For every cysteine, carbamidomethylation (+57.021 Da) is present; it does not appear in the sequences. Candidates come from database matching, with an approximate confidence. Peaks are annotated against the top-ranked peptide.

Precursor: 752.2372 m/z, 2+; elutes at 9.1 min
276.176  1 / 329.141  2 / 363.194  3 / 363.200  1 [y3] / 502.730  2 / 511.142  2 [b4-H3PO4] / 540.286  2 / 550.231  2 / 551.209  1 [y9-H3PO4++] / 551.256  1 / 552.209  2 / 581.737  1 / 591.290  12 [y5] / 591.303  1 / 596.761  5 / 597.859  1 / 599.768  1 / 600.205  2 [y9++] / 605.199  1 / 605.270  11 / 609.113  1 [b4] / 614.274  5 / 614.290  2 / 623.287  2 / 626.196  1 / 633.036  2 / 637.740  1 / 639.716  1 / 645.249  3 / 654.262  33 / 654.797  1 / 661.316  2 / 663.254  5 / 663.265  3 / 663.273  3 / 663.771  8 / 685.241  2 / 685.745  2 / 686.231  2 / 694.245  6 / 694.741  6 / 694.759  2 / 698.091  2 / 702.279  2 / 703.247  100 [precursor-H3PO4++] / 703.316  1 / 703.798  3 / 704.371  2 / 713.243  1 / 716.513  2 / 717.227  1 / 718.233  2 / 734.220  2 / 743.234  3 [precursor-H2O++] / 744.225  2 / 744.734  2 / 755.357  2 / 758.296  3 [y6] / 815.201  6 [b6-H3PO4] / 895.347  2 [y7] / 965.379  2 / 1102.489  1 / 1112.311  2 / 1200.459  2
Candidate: HS[Phospho]HS[Phospho]HS[Phospho]PMSTR - 0.55

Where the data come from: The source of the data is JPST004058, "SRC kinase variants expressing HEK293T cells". The sample under study is from Homo sapiens. Conditions of this sample: strain: HEK293T; material: cell lysate; extract: TiO2 phosphopeptide enrichment. For digestion, trypsin was used.